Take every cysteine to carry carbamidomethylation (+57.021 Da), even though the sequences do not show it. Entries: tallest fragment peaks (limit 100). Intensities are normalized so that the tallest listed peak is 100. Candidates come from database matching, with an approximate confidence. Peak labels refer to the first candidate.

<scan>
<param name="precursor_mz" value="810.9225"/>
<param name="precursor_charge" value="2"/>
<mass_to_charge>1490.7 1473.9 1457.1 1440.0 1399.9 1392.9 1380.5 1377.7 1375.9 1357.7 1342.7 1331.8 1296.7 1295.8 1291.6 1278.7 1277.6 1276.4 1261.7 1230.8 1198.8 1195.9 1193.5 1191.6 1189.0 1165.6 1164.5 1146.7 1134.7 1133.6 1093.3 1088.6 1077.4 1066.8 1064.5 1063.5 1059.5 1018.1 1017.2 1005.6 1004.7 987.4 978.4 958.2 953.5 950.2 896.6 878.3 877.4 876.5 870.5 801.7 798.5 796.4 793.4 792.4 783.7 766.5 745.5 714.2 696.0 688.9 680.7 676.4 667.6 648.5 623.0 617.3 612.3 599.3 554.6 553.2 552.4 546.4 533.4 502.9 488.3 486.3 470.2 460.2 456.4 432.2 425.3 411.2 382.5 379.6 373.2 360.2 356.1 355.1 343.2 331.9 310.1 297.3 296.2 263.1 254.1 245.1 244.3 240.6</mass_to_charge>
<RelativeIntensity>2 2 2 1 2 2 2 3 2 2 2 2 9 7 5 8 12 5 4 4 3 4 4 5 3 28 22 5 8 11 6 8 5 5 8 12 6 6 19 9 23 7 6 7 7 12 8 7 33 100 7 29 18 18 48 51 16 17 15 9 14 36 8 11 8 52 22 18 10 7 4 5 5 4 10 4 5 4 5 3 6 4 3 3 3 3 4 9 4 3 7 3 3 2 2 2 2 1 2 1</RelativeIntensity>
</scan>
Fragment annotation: [(432.2, "y4"), (533.4, "y5"), (876.5, "y8"), (1004.7, "y9"), (502.9, "y9^2+"), (1133.6, "y10"), (1261.7, "y11"), (688.9, "y12^2+"), (360.2, "b3"), (488.3, "b4"), (617.3, "b5"), (745.5, "b6"), (1088.6, "b9"), (667.6, "b12^2+"), (470.2, "b4-H2O"), (599.3, "b5-H2O"), (460.2, "a4"), (801.7, "precursor-H2O^2+"), (877.4, "y8 M+1"), (1005.6, "y9 M+1"), (1134.7, "y10 M+1")]
Possible peptides:
  PFDQEKPFVTSGIR, probability 0.99
Mods: none
Share of listed intensity explained: 35%

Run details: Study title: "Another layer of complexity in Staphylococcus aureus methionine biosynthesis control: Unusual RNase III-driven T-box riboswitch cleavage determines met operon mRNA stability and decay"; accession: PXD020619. Source species: Staphylococcus aureus subsp. aureus str. Newman. Sample conditions: strain: Newman; material: cells; medium: chemically defined medium without methionine; treatment: methionine addition after methionine deprivation; dose: 10 mM methionine. Cleavage enzyme: trypsin. The fragment scans are low resolution (about ±0.5 m/z).